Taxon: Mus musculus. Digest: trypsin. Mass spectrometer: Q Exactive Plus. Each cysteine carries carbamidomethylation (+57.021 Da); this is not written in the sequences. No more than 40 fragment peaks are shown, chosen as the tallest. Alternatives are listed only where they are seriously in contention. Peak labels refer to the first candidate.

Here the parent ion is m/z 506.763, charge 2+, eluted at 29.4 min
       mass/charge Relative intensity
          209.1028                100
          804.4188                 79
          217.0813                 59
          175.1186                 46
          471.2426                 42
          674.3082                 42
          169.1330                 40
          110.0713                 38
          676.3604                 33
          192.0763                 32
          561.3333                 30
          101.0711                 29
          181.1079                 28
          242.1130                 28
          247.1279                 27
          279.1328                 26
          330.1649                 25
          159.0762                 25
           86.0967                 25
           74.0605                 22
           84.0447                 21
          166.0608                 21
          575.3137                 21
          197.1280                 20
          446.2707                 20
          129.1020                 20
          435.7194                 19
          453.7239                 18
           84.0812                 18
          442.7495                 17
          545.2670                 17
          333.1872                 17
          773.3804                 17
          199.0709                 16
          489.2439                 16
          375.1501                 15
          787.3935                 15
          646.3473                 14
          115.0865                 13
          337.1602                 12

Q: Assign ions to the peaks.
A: y1 = 175.1186, y5 = 561.3333, y6 = 676.3604, y7 = 804.4188, y8(2+) = 471.2426, b2 = 209.1028, b3 = 337.1602, y7-NH3 = 787.3935, a2 = 181.1079, imm. Q-NH3 = 84.0447, imm. L/I = 86.0967, imm. Q = 101.0711, imm. H = 110.0713

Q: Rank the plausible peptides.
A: AHQDSVSLR
Chance of being right: 0.99

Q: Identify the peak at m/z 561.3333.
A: The peak at m/z 561.3333 belongs to y5, i.e. the last 5 residues (SVSLR), charge 1+.

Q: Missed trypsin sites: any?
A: It has none.